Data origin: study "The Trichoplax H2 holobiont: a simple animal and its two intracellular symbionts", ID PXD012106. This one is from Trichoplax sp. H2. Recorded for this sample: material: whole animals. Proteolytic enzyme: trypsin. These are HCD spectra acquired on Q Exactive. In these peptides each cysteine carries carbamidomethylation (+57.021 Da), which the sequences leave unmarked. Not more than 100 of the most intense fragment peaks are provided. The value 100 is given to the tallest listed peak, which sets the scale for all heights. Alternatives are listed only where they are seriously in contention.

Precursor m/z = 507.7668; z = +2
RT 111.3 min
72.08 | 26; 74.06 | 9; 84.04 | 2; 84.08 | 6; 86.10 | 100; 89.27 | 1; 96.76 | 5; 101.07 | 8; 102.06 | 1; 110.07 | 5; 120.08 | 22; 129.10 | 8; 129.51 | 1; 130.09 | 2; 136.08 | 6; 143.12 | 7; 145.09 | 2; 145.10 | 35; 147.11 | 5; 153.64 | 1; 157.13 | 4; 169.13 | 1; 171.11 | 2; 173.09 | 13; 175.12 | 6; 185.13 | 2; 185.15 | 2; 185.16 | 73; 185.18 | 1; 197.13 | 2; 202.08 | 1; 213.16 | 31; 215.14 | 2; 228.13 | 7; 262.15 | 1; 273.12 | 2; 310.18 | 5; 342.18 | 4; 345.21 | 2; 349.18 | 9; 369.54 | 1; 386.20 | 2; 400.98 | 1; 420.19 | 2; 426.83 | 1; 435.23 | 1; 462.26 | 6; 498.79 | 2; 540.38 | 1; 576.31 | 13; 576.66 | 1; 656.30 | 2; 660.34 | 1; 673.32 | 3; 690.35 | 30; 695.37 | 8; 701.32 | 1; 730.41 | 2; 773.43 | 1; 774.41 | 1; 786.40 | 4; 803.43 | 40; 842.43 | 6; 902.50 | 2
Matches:
#1 TAFSNALYK, probable
Monoisotopic mass: 1013.5182 Da
Backbone bonds with an ion: 4 of 8
From protein: Stereocilin LRR domain-containing protein (TRIADDRAFT_63672, B3RPN8)
Protein positions: 722-730
Precursor neutral mass: 1013.519 Da
Order not fixed by the main ion series: T1-A2, S4-L7
Peak annotations: 86.10 (Imm-L/I) | 145.10 (a2) | 120.08 (Imm-F) | 173.09 (b2) | 74.06 (a1) | 695.37 (y6) | 129.10 (y1-H2O) | 136.08 (Imm-Y) | 84.08 (Imm-K-NH3) | 842.43 (y7) | 310.18 (y2) | 147.11 (y1) | 386.20 (internal-SNAL) | 130.09 (y1-NH3) | 273.12 (internal-SNA) | 420.19 (internal-AFSN)
Another precursor seems to contribute: LVINNLSSR/2 at m/z 508.30, with 175.12 (y1) | 213.16 (b2) | 262.15 (y2) | 349.18 (y3) | 462.26 (y4) | 576.31 (y5) | 690.35 (y6) | 803.43 (y7) | 902.50 (y8)